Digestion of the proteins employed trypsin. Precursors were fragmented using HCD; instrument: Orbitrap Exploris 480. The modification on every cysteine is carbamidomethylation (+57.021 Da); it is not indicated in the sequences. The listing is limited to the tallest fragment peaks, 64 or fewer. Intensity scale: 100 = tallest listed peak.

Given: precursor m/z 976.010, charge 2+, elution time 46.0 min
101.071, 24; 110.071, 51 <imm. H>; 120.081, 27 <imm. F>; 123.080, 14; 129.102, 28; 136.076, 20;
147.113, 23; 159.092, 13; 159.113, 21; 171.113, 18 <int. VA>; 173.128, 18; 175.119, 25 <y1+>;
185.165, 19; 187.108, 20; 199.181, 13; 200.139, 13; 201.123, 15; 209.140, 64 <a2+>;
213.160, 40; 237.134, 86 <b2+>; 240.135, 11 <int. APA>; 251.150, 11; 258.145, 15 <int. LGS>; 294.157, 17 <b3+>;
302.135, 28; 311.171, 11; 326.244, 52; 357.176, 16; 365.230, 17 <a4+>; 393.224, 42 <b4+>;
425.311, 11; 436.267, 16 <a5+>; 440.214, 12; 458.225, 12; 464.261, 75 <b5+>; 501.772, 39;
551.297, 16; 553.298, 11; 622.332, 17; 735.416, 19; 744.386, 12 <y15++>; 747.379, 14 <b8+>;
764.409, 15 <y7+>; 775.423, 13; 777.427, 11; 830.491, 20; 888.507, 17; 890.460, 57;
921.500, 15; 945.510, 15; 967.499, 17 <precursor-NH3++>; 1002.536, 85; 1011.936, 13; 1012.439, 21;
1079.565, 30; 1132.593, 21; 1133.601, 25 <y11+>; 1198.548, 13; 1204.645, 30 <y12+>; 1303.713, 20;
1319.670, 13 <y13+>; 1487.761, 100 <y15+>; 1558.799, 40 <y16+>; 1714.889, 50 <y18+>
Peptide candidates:
* HVGVAPADAANALGSFINAR: high, 90%
Modified residues: none
Calculated mass: 1950.0072 Da
Explained intensity: 47%
Backbone bonds with an ion: 9 of 19